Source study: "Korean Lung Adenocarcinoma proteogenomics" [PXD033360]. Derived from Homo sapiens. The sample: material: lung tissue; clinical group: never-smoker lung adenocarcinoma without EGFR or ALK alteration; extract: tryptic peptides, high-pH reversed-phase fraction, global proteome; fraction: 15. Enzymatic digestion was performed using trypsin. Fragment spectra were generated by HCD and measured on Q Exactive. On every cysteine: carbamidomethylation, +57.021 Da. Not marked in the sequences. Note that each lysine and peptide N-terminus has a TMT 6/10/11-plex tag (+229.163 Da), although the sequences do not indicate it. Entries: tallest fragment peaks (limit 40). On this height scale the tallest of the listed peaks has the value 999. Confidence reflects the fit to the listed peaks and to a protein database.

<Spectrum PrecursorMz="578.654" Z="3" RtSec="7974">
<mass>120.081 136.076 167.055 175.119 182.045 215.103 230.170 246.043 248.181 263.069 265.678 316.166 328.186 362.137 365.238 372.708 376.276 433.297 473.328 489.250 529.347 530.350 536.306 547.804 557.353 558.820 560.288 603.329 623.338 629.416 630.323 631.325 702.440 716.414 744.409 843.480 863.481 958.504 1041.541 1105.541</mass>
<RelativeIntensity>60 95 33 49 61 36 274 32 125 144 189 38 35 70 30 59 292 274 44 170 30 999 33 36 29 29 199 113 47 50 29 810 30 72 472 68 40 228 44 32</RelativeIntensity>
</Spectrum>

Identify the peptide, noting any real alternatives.
SGDAAIVDM(ox)VPGK (confidence 0.99)

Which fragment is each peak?
internal VD 215.103, whole tag 230.170, internal DM(ox) 263.069, y3^2 265.678, internal IVD 328.186, internal VDM(ox) 362.137, y1 376.276, y2 433.297, b3 489.250, y3 530.350, b4 560.288, a5 603.329, y4 629.416, b5 631.325, a6 716.414, b6 744.409, b7 843.480, b8 958.504, b9-64 1041.541, b9 1105.541

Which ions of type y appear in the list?
y1, y2, y3 and y4.

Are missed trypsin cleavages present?
There are none.

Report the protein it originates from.
Elongation factor 1-alpha 1 (EEF1A1, P68104), residues 396 to 408; it is shared, with other genes numbering 1.

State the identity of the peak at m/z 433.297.
The signal at m/z 433.297 is annotated y2: the last 2 residues (GK), charge 1+.